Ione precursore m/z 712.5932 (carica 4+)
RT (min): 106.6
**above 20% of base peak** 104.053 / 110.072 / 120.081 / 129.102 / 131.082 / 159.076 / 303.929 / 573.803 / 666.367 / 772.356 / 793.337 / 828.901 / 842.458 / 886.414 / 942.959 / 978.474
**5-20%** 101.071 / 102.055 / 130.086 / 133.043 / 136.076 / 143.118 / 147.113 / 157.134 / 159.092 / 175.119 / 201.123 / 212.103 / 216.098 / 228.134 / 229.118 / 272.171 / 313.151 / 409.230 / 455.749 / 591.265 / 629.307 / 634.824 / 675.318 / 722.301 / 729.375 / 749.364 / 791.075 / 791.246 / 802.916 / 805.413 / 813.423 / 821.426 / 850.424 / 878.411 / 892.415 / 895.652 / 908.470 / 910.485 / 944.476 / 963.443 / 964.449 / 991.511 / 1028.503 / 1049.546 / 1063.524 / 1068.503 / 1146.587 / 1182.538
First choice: MPNTFMAVAIDLC(+57.02)DRDSPFGSIHPR [99%]
PTMs: carbamidomethylation on C13
Chemical formula: C123H191N35O37S3
Monoisotopic mass: 2846.3302 Da
Intensity explained: 50%
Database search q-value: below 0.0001
Species: Mus musculus
Measured neutral mass: 2846.344 Da
Matched peaks:
ion	m/z
M immonium	104.053
H immonium	110.072
F immonium	120.081
C(cam) immonium	133.043
y1	175.119
internal-SI	201.123
internal-PN	212.103
internal-NT	216.098
internal-ID	229.118
y2	272.171
internal-PNT	313.151
y3	409.230
y8²⁺	455.749
b5	591.265
y11²⁺	634.824
y6	666.367
b6	722.301
y13²⁺	772.356
b7	793.337
y14²⁺	828.901
y15²⁺	886.414
b8	892.415
y8	910.485
y16²⁺	942.959
b9	963.443
b9 M+1	964.449
y17²⁺	978.474
y19²⁺	1063.524

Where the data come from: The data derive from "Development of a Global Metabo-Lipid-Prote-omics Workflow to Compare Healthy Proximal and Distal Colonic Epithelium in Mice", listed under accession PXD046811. The sample under study is from Mus musculus. Experimental condition: genotype: wild type; health: healthy. The peptides result from digestion with trypsin. Spectra were recorded on Q Exactive HF-X using HCD fragmentation.